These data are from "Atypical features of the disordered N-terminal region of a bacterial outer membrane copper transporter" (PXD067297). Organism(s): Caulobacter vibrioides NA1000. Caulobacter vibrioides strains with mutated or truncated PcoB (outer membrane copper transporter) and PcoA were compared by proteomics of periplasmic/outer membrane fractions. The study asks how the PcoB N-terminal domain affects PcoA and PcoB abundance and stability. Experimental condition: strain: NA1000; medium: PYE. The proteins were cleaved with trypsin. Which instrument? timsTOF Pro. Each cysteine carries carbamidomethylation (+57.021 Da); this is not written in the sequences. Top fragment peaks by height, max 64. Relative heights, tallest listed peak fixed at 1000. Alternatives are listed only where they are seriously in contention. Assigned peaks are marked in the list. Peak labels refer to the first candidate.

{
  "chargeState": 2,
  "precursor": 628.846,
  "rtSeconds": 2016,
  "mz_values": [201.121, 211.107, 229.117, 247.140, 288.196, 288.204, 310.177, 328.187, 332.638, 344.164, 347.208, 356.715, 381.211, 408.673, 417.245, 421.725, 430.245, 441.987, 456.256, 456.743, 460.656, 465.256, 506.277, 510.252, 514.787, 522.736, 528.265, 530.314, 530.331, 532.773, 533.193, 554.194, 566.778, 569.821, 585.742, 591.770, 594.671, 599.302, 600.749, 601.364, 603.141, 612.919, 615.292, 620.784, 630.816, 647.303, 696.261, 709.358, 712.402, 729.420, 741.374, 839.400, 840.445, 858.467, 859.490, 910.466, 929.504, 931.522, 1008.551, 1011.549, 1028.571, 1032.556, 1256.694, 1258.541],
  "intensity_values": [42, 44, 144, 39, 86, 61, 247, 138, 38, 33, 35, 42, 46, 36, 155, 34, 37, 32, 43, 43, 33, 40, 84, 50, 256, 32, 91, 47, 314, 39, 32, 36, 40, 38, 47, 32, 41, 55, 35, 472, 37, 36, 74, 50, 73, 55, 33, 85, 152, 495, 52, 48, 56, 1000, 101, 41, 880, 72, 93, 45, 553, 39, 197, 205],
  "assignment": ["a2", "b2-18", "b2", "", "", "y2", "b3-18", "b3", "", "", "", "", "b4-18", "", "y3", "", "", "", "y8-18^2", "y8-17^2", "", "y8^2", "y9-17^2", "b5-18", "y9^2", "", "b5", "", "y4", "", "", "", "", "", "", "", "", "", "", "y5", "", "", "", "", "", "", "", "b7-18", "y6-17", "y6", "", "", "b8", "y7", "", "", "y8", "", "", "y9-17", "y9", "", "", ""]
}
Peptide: EVVAEQALEIR, 0.99
Modifications: none
Molecular formula: C54H93N15O19
Intensity explained: 72%
Bond coverage: 8 of 10
Source protein: Transposase (CCNA_00661, A0A0H3C6B3)
Protein positions: 120-130
Taxon: Caulobacter vibrioides
Order not fixed by the main ion series: E1-V2, I10-R11